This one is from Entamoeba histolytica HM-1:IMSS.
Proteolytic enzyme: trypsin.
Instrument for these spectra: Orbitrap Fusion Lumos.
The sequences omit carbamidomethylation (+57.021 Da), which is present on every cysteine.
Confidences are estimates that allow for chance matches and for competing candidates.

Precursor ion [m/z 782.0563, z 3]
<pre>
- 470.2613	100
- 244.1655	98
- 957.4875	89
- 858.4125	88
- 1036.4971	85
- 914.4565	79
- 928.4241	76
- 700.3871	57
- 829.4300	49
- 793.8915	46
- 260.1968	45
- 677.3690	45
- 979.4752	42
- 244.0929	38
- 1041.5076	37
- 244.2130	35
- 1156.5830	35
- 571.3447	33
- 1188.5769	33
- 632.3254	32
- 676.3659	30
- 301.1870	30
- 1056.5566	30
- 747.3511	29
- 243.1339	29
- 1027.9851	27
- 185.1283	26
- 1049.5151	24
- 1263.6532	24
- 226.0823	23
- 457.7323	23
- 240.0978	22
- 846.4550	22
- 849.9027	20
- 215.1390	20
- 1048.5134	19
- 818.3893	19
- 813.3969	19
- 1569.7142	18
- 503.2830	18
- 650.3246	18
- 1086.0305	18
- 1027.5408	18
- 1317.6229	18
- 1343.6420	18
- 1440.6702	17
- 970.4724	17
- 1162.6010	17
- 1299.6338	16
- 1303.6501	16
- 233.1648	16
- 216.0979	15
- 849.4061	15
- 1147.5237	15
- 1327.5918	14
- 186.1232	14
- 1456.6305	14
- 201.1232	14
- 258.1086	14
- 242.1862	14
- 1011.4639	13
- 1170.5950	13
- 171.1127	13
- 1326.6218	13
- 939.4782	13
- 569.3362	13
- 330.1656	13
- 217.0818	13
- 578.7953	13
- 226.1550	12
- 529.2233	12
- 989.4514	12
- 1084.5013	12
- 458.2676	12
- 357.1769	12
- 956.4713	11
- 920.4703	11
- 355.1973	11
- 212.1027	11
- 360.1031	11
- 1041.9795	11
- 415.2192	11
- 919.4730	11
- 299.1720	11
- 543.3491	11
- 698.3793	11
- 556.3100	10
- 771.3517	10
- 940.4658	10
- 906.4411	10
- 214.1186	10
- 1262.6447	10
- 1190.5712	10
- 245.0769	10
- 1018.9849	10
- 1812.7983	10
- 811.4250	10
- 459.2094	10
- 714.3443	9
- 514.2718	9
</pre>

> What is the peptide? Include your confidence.
ISGKPASSGEIEFIDDEVPEPK [very high]

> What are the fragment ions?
{"b2": 201.1232, "y2-H2O": 226.1550, "y2": 244.1655, "y3-H2O": 355.1973, "DDE internal": 360.1031, "b10++": 457.7323, "y4": 470.2613, "b11++": 514.2718, "PASSGE internal": 529.2233, "b12++": 578.7953, "y7": 813.3969, "b10": 914.4565, "y8": 928.4241, "b11": 1027.5408, "y9": 1041.5076, "b12": 1156.5830, "y10": 1188.5769, "b13": 1303.6501, "y11": 1317.6229}
Likely co-fragmented peptide: KISELEEQVNELESRPVGTGNADENEIK (4+), giving b2 242.1862, y2 260.1968, y4 503.2830, b5 571.3447, y5 632.3254, b6 700.3871, y6 747.3511, y7 818.3893, b7 829.4300, b8 957.4875, y9 989.4514, b9 1056.5566, y11 1147.5237, b10 1170.5950, b11 1299.6338, y13 1343.6420